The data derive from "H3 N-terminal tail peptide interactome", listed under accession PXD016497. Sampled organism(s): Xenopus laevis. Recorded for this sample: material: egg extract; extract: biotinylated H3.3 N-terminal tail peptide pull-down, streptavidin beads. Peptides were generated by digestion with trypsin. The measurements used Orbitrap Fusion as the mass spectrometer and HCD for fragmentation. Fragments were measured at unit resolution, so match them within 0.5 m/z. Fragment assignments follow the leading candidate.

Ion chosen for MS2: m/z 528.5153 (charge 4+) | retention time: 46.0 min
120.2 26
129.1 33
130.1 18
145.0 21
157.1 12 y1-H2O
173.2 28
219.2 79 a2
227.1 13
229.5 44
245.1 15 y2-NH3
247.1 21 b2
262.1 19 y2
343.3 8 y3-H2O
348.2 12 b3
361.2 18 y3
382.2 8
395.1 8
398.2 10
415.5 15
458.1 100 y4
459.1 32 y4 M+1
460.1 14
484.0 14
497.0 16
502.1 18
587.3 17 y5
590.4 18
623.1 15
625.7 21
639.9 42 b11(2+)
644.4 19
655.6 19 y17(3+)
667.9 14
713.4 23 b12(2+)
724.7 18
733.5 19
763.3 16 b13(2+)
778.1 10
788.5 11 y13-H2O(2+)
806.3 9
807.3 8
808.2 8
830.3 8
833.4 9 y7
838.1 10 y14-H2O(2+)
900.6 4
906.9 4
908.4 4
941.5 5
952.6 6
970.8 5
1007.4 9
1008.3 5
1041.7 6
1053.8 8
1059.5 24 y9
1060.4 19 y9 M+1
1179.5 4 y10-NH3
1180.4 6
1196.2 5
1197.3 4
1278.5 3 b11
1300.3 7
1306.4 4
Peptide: FVTAVEMHHPEFVEPVSR
Assignment confidence: very strong, 99%
Lower-ranked matches: none
Mods: none
Elemental formula: C96H143N25O27S
Intensity explained: 49%
Backbone bonds with an ion: 10 of 17
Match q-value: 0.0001
Organism: Xenopus laevis
Neutral mass: 2110.032 Da
Order taken from the database: A4-H9, P10-E11, S17-R18